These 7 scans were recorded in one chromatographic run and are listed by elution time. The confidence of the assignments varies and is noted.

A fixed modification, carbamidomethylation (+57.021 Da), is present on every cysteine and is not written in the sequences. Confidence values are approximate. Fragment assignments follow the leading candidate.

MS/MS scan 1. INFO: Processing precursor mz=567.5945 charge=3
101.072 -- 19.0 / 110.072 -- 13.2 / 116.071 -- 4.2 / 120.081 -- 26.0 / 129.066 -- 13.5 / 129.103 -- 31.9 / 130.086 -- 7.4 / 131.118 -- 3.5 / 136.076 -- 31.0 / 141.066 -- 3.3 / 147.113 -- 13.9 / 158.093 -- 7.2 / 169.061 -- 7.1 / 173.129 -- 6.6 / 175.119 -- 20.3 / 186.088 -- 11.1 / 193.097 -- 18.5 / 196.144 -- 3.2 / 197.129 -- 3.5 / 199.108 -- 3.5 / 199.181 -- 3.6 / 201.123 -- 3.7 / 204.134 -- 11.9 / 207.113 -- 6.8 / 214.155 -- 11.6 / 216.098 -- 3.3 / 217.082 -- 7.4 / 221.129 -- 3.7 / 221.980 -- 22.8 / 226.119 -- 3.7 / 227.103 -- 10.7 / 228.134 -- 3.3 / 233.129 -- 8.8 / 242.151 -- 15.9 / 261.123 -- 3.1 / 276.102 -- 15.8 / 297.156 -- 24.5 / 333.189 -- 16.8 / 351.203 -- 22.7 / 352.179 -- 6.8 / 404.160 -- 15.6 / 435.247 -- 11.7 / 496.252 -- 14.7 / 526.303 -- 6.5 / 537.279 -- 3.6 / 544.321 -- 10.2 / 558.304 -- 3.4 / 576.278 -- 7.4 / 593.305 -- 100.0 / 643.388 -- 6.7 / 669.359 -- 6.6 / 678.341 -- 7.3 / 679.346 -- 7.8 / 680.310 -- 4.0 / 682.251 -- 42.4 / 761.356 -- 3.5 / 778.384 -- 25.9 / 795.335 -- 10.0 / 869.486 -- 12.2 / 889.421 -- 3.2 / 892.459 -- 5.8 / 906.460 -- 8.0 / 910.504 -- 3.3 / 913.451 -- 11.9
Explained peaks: 593.305 (y5), 682.251 (b5), 136.076 (imm(Y)), 778.384 (y7), 297.156 (y5^2), 175.119 (y1), 101.072 (imm(Q)), 333.189 (y3), 242.151 (internal LQ), 276.102 (b2), 404.160 (b3), 496.252 (y4), 214.155 (internal LQ-28), 186.088 (internal QG), 795.335 (b6), 233.129 (internal PY-28), 576.278 (y5-17), 158.093 (y1-17), 352.179 (y6-18^2), 226.119 (internal QP), 761.356 (y7-17), 889.421 (y8-17), 261.123 (internal PY)
First choice: M(ox)QQYDLQGQPYGTR - 99%
Elemental formula: C72H109N21O25S | Species: Homo sapiens | Precursor neutral mass: 1699.762 Da

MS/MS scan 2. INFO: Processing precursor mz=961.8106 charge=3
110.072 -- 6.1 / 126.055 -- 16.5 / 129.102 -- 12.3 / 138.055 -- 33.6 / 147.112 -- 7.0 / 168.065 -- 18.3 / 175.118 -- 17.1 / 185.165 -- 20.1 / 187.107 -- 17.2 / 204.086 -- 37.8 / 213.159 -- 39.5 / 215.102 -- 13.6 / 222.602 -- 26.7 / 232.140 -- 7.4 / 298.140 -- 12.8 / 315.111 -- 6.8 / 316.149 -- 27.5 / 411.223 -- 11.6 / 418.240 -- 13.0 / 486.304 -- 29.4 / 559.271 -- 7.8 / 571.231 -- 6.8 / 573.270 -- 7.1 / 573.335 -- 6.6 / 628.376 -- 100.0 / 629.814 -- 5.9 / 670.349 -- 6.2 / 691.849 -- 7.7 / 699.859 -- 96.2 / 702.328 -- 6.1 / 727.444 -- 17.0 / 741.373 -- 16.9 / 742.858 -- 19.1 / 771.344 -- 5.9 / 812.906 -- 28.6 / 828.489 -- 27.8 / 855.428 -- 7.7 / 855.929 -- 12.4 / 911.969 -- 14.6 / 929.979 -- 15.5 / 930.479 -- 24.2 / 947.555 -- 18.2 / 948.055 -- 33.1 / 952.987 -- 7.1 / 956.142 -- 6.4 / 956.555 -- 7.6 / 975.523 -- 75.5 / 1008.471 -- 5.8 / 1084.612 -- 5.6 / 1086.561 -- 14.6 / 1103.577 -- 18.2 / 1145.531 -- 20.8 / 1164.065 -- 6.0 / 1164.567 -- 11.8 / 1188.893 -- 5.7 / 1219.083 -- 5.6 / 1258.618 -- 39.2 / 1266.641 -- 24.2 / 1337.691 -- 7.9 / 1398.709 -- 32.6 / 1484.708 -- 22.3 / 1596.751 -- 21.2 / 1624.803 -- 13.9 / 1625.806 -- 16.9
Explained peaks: 628.376 (y6), 699.859 (y13^2), 1258.618 (b11), 1398.709 (y13), 812.906 (y15^2), 828.489 (y8), 316.149 (b3), 1484.708 (b13), 1145.531 (b10), 742.858 (b13^2), 187.107 (a2), 175.118 (y1), 727.444 (y7), 1625.806 (y15 isotope), 1624.803 (y15), 215.102 (b2), 418.240 (y4), 298.140 (b3-18), 411.223 (b4-18), 956.555 (y9), 232.140 (y2), 573.270 (b10^2), 571.231 (internal PGCQQ), 315.111 (internal PGC), 110.072 (imm(H)), 629.814 (b11^2), 1008.471 (b9), 1084.612 (y10), 1219.083 (y22-17^2)
First choice: DVTLQGEHQHLPEPGCQQTVPLSVGR isolated at M+1 - 90%
Elemental formula: C122H196N38O41S | Species: Homo sapiens | Precursor neutral mass: 2882.410 Da (M+1 peak)

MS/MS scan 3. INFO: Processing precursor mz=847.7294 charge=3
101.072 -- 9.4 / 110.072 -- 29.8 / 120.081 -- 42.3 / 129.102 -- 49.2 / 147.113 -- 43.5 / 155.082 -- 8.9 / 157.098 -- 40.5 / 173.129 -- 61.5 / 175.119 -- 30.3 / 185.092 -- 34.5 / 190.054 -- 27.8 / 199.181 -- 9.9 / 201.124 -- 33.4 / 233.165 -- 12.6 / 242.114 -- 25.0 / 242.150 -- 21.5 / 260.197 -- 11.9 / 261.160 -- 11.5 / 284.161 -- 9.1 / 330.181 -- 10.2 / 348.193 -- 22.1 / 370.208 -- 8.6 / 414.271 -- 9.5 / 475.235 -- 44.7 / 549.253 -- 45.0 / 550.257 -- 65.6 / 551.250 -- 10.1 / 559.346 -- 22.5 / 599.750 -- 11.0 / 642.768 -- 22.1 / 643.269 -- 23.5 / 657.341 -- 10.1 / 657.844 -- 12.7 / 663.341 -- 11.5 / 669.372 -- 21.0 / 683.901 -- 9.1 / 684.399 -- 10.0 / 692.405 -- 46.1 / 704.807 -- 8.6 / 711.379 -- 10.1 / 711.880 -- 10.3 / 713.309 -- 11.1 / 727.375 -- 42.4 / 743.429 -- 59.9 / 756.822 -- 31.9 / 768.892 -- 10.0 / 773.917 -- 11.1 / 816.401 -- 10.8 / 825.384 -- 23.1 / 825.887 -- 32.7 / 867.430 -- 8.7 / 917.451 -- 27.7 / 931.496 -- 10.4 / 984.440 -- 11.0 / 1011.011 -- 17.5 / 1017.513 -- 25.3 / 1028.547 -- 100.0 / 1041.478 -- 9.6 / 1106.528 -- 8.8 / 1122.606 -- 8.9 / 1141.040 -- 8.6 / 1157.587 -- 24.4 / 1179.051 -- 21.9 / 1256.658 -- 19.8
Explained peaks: 1028.547 (y10), 743.429 (y7), 129.102 (y1-18), 147.113 (y1), 157.098 (a2), 185.092 (b2), 756.822 (b15^2), 110.072 (imm(H)), 242.114 (b3), 1157.587 (y11), 643.269 (b13^2 isotope), 559.346 (y5), 642.768 (b13^2), 1256.658 (y12), 260.197 (y2), 931.496 (y9), 101.072 (imm(Q)), 1106.528 (y21^2), 1141.040 (y22-18^2)
First choice: SPGSGSQSSGWHEVEPGMPSPTTLK isolated at M+1 - 90%
Elemental formula: C108H166N30O39S | Species: Homo sapiens | Precursor neutral mass: 2540.166 Da (M+1 peak)

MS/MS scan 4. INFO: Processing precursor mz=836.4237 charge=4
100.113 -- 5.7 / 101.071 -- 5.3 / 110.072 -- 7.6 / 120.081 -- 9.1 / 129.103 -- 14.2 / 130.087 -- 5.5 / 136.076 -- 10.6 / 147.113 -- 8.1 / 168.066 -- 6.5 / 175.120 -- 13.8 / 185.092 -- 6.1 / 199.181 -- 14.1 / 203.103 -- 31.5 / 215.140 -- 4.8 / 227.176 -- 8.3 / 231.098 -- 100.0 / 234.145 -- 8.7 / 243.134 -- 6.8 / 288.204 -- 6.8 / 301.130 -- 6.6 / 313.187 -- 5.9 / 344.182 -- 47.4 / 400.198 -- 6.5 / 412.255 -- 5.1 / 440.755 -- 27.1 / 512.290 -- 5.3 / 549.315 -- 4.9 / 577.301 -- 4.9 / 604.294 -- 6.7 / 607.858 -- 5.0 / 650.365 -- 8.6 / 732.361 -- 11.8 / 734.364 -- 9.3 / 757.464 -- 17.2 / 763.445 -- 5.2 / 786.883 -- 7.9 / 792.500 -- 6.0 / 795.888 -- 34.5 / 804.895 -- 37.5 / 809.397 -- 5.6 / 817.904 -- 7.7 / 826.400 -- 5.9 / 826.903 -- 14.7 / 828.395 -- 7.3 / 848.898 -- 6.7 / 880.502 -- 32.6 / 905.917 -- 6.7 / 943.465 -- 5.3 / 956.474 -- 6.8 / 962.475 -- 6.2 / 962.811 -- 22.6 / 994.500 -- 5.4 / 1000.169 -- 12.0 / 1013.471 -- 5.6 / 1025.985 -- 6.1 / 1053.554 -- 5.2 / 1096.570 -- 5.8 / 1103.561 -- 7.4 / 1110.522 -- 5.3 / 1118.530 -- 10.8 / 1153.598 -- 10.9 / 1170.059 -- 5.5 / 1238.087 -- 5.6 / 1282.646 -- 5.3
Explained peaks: 231.098 (b2), 344.182 (b3), 880.502 (y8), 203.103 (a2), 440.755 (y8^2), 962.811 (y29^3 isotope), 199.181 (internal II-28), 175.120 (y1), 1000.169 (y30^3), 1153.598 (y11), 1118.530 (y22^2), 734.364 (y14^2), 227.176 (internal II), 110.072 (imm(H)), 243.134 (internal EI), 288.204 (y2), 848.898 (y17^2), 905.917 (y18^2), 962.475 (y29^3), 313.187 (internal GGVV), 1096.570 (y10), 1013.471 (y20^2), 1282.646 (y12), 943.465 (y28^3), 101.071 (imm(Q)), 577.301 (y11^2), 215.140 (internal TI)
First choice: TEIIGGVVVHTPISQNGGDGQEGSEPGSHTILR isolated at M+1 - 90%
Elemental formula: C141H229N43O51 | Species: Homo sapiens | Precursor neutral mass: 3341.666 Da (M+1 peak)

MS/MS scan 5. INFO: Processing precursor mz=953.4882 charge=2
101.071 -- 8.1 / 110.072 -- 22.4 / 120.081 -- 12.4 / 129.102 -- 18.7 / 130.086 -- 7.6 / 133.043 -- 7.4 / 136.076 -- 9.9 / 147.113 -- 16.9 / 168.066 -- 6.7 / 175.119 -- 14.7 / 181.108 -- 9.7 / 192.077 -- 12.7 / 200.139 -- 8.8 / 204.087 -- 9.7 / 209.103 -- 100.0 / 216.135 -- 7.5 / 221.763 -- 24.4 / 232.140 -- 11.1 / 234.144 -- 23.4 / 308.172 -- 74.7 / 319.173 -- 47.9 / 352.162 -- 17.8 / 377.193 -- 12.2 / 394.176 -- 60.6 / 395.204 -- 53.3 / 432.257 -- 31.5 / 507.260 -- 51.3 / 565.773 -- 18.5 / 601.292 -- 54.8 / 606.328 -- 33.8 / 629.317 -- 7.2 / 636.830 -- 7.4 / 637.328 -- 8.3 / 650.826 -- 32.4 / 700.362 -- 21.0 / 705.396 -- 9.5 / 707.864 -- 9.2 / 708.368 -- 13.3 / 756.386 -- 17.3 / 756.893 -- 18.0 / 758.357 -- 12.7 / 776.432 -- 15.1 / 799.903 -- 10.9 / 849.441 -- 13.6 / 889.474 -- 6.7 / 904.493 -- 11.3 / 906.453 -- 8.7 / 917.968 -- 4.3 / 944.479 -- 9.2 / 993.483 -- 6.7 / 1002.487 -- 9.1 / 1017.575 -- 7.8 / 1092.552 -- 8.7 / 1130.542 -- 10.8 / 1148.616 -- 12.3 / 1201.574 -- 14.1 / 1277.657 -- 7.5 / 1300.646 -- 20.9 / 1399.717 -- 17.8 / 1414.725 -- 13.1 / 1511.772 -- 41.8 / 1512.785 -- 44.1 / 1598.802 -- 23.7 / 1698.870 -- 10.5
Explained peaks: 209.103 (b2), 308.172 (b3), 394.176 (y3), 601.292 (b11^2), 395.204 (b4), 507.260 (y4), 1512.785 (b14), 1511.772 (y13), 606.328 (y5), 650.826 (b12^2), 1598.802 (y14), 234.144 (y2), 110.072 (imm(H)), 700.362 (b13^2), 1300.646 (b12), 129.102 (y1-18), 565.773 (b10^2), 756.893 (y13^2 isotope), 1399.717 (b13), 756.386 (y13^2), 147.113 (y1), 776.432 (y7), 1201.574 (b11), 849.441 (y15^2), 708.368 (y12^2 isotope), 1414.725 (y12), 758.357 (b7), 1148.616 (y10), 377.193 (b4-18), 904.493 (y8), 799.903 (y14^2), 1130.542 (b10), 181.108 (a2), 705.396 (y6), 944.479 (precursor-18^2), 707.864 (y12^2), 1002.487 (b9), 101.071 (imm(Q)), 1017.575 (y9), 130.086 (y1-17), 1277.657 (y11), 216.135 (y2-18), 133.043 (imm(C(cam))), 629.317 (b6), 917.968 (y16^2)
First choice: AHVSPHEMLQAVVLCSK - 99%
Elemental formula: C82H136N24O24S2 | Species: Homo sapiens | Precursor neutral mass: 1904.962 Da

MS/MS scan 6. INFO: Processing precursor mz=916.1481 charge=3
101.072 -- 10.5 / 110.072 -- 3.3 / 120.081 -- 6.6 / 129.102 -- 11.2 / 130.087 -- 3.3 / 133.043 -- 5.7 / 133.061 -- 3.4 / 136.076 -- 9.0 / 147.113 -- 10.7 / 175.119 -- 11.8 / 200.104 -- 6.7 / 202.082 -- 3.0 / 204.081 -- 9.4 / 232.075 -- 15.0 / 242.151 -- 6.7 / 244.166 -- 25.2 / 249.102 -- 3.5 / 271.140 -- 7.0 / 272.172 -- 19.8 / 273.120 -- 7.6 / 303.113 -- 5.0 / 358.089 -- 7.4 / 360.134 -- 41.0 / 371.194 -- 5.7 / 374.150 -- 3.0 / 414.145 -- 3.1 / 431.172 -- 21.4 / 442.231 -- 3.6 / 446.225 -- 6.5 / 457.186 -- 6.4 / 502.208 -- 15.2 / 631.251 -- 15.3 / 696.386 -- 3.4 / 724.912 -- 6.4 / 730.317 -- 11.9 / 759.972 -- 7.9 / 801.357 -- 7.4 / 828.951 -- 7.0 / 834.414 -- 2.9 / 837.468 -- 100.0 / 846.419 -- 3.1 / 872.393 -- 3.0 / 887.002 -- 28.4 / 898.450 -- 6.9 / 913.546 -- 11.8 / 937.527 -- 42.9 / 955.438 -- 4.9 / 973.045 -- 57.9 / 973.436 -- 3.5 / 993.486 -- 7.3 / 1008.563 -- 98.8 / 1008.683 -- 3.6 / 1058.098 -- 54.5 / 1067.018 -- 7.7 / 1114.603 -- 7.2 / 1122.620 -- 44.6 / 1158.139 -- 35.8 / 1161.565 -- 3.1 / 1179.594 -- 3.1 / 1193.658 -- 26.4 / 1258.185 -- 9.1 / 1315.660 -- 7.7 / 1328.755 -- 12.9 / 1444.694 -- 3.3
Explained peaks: 837.468 (y17^2), 1008.563 (y21^2), 973.045 (y20^2), 1058.098 (y22^2), 1122.620 (y23^2), 937.527 (y19^2), 360.134 (b3), 1158.139 (y24^2), 887.002 (y18^2), 1193.658 (y25^2), 431.172 (b4), 272.172 (y2), 631.251 (b6), 502.208 (b5), 232.075 (b2), 730.317 (b7), 175.119 (y1), 101.072 (imm(Q)), 204.081 (a2), 801.357 (b8), 828.951 (y17-17^2), 271.140 (internal AQA), 242.151 (internal VAA), 200.104 (internal AQ), 724.912 (y14^2), 133.043 (a1), 371.194 (internal AAEV), 955.438 (b10-18), 973.436 (b10), 696.386 (y6), 1179.594 (b25-17^2), 414.145 (b4-17), 872.393 (b9)
First choice: CAQAAEVAATVPGAGVGNVGLRPPMVPR isolated at M+1 - 90%
Elemental formula: C117H197N37O35S2 | Species: Homo sapiens | Precursor neutral mass: 2745.422 Da (M+1 peak)

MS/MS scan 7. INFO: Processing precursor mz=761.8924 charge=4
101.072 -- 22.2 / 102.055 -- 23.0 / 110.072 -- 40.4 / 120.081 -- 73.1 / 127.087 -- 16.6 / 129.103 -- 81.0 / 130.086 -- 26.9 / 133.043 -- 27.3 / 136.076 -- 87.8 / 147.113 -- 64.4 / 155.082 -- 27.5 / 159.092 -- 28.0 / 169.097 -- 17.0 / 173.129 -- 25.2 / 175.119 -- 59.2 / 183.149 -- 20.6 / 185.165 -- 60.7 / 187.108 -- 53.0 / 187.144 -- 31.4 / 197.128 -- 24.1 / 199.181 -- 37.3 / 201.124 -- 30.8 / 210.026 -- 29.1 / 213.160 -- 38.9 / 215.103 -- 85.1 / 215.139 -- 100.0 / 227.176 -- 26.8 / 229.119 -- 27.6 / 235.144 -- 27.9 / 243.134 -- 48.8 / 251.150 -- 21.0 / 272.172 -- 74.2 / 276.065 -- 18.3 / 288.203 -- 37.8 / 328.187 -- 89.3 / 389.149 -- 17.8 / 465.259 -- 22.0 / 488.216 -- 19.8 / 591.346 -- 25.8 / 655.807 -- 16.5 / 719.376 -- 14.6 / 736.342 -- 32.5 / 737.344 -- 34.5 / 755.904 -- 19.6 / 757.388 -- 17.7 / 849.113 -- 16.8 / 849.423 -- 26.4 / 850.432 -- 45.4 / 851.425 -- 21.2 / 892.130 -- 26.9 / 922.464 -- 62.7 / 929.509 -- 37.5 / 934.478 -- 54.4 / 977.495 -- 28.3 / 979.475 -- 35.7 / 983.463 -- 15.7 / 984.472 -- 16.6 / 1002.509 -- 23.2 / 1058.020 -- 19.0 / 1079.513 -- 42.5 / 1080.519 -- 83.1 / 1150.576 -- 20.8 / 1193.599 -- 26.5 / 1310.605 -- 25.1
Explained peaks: 215.139 (a2), 136.076 (imm(Y)), 129.103 (y1-18), 147.113 (y1), 934.478 (y24^3), 243.134 (b2), 110.072 (imm(H)), 929.509 (y8), 977.495 (y25^3), 133.043 (imm(C(cam))), 130.086 (y1-17), 102.055 (imm(E)), 101.072 (imm(Q)), 465.259 (y8^2), 755.904 (y13^2), 1058.020 (b18^2), 389.149 (internal CVE), 757.388 (precursor-17^4), 719.376 (y6)
First choice: LEEEGDRVITYLDHSTQKPLIACVEK isolated at M+1 - 60% / something unlisted - 40%
Precursor neutral mass: 3043.540 Da (M+1 peak)

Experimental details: This one is from Homo sapiens. Experimental condition: material: bladder tissue; method: LC-MS/MS, Q Exactive HF. The protease here was trypsin. The method of fragmentation was HCD.